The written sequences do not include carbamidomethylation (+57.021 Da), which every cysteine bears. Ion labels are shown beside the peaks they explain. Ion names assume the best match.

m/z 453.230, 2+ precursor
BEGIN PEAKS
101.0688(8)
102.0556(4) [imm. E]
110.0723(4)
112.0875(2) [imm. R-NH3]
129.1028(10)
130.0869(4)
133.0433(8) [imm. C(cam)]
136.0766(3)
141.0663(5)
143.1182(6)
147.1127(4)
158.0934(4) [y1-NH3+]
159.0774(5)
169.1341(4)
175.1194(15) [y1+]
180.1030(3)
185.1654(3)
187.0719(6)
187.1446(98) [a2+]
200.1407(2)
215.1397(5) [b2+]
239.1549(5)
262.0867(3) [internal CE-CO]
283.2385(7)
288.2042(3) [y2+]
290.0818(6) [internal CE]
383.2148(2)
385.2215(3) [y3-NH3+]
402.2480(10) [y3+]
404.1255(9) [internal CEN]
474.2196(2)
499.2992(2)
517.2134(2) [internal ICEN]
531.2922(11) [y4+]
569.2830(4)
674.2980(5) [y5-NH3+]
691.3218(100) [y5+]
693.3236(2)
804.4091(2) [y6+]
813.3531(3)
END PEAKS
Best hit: TICENIR
Reliability: 0.99
Alternative assignments: n/a
PTMs: only the fixed ones
Bonds covered: 6 of 6
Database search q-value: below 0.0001
Observed mass: 904.445 Da

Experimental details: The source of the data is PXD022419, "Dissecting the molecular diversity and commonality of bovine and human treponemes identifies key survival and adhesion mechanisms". Experimental condition: material: cell pellet. The protease here was trypsin. Acquisition was done on Q Exactive.